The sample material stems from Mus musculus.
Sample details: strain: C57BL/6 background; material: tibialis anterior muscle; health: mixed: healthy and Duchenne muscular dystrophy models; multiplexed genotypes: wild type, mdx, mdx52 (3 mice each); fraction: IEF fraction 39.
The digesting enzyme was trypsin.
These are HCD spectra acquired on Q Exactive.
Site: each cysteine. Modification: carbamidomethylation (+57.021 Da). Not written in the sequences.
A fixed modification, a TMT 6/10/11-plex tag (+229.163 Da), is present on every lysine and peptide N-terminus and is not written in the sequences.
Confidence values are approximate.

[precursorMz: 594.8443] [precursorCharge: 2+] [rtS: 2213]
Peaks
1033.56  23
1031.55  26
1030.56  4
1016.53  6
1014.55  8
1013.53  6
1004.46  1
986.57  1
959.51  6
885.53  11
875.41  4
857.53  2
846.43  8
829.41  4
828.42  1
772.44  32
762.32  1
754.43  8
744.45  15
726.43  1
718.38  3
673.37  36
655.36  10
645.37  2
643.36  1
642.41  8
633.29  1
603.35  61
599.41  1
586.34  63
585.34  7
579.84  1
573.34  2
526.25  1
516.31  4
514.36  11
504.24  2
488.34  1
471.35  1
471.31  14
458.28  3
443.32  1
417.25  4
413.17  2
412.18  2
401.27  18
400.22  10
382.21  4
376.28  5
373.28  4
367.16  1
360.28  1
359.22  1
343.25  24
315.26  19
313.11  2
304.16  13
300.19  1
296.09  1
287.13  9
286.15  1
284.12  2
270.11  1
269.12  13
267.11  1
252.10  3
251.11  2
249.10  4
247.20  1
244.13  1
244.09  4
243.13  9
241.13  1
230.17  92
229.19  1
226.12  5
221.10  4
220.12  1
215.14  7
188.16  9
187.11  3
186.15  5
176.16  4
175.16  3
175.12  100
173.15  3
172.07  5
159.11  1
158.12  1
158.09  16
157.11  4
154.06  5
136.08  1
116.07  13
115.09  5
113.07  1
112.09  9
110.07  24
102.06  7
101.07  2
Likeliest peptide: LQDSVLER
Certainty: secure
Close rivals: n/a
Modifications: only the fixed ones; Share of listed intensity explained: 69%; Bond coverage: 7 of 7; Source protein: Golgi phosphoprotein 3-like (Golph3l, Q8R088); Protein positions: 203-210; Species: Mus musculus; Measured neutral mass: 1187.674 Da
Assigned peaks: imm Q 101.07, imm E 102.06, imm R-NH3 112.09, y1-H2O 157.11, y1-NH3 158.09, SV-CO internal 159.11, y1 175.12, SV internal 187.11, LE-CO internal 215.14, tag ion 230.17, LE internal 243.13, QD internal 244.09, y2-H2O 286.15, y2-NH3 287.13, SVL internal 300.19, y2 304.16, a1 315.26, b1 343.25, y3-NH3 400.22, y3 417.25, a2 443.32, b2 471.31, y4 516.31, y5-H2O 585.34, b3 586.34, y5 603.35, a4 645.37, b4-H2O 655.36, b4 673.37, y6 718.38, a5 744.45, b5-H2O 754.43, b5 772.44, y7-H2O 828.42, y7-NH3 829.41, y7 846.43, a6 857.53, b6 885.53